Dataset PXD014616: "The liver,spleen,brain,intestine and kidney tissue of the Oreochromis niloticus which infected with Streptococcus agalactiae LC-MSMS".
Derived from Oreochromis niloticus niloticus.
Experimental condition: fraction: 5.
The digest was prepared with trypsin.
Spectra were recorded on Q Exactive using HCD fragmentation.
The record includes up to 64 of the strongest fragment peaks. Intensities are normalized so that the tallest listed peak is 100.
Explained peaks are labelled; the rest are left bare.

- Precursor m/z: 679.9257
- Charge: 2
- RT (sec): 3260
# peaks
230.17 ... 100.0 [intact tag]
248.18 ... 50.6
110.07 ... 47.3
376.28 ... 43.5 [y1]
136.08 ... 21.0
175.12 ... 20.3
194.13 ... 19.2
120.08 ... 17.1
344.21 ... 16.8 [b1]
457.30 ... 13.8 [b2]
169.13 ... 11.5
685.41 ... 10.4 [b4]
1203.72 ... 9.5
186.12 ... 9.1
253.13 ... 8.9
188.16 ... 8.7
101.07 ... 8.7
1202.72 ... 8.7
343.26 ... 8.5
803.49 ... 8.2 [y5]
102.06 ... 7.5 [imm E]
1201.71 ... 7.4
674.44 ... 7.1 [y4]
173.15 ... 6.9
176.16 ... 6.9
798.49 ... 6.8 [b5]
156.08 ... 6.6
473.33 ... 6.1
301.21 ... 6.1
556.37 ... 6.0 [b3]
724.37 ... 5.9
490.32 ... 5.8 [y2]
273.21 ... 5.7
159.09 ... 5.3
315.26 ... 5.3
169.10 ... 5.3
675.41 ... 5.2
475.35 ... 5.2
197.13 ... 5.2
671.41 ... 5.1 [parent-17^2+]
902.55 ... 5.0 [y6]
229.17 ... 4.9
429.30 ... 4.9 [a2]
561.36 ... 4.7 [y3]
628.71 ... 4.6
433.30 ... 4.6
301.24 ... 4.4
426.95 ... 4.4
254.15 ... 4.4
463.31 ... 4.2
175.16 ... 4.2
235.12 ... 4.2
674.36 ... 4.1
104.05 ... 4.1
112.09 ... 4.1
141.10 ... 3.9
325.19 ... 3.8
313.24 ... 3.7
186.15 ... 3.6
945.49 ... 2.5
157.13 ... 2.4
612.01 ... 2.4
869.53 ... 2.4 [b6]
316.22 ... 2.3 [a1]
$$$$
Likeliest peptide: [TMT6plex]-NLVELANK[TMT6plex]
Estimated confidence: 99%
Elemental formula: C55[13C]8H109N13[15N]2O17
Explained intensity: 38%
Backbone bonds with an ion: 7 of 7
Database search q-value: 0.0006
Protein: Transcriptional repressor NF-X1 (NFX1, A0A669C2Q6)
Measured neutral mass: 1357.837 Da